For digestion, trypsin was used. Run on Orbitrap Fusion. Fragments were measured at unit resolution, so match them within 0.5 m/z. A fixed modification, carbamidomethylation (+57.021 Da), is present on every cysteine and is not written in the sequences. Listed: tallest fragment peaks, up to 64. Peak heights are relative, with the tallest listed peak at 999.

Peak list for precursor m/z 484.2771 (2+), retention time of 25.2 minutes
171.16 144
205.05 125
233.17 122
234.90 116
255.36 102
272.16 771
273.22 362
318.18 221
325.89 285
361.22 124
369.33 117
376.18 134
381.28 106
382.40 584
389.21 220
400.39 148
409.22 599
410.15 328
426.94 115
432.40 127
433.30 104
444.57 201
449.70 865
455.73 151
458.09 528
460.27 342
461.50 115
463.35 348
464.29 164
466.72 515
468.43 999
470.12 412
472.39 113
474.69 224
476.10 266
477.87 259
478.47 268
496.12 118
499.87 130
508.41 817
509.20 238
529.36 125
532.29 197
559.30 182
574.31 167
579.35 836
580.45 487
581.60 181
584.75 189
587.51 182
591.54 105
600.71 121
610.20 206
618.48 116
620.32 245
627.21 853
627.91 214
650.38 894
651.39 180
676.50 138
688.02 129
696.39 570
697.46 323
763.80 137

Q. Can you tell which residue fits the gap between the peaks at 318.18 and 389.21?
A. The gap is 71.03, which matches alanine (A), residue mass 71.04.

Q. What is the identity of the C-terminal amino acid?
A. Arginine [R].

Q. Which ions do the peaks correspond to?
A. {"272.16": "y2", "409.22": "y3", "508.41": "y4", "579.35": "y5", "650.38": "y6", "325.89": "y6^2", "382.40": "y7^2", "455.73": "y8^2", "205.05": "b2", "318.18": "b3", "389.21": "b4", "460.27": "b5", "559.30": "b6", "696.39": "b7", "651.39": "y6+i", "697.46": "b7+i"}

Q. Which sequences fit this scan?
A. GFLAAVHPR (prob. 0.99)

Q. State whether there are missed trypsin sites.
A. It has none.

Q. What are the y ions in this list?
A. y2, y3, y4, y5, y6, y7 and y8.